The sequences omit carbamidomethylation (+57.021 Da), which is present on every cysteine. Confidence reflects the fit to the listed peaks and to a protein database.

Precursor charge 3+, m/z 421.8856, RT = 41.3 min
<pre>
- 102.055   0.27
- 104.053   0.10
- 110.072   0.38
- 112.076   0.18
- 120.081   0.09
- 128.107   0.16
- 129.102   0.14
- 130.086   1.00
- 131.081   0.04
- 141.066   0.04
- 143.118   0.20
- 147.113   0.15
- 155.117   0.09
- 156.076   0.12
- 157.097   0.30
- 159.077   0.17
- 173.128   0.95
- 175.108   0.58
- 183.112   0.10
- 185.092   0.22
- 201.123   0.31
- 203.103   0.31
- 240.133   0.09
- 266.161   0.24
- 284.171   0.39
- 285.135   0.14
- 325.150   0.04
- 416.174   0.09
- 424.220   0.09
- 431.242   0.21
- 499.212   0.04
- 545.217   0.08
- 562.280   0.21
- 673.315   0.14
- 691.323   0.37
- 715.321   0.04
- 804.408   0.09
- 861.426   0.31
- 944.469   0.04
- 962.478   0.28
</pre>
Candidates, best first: {"TTVTGIEMFHK": "99%"}
Formula: C56H90N14O17S
Theoretical neutral mass: 1262.6329 Da
Error: +1.6 ppm
Intensity explained: 85%
Bonds covered: 9 of 10
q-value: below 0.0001
Measured neutral mass: 1262.635 Da
Order taken from the database: none
Assignments: 147.113 y1, 284.171 y2, 431.242 y3, 562.280 y4, 691.323 y5, 804.408 y6, 861.426 y7, 962.478 y8, 203.103 b2, 129.102 y1-H2O, 130.086 y1-NH3, 266.161 y2-H2O, 673.315 y5-H2O, 944.469 y8-H2O, 185.092 b2-H2O, 175.108 a2, 131.081 internal-TG-CO, 141.066 internal-TG-H2O, 159.077 internal-TG, 173.128 internal-TV-CO, 183.112 internal-TV-H2O, 201.123 internal-TV, 285.135 internal-FH, 416.174 internal-MFH, 545.217 internal-EMFH, 102.055 immonium E, 104.053 immonium M, 110.072 immonium H, 120.081 immonium F

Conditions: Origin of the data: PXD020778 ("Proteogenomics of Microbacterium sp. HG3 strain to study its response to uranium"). organism=Microbacterium sp. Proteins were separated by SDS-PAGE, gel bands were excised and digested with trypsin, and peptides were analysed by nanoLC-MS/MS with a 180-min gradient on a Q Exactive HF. The sample: strain: HG3. Protease used: trypsin. Tandem mass spectra were obtained on Q Exactive HF.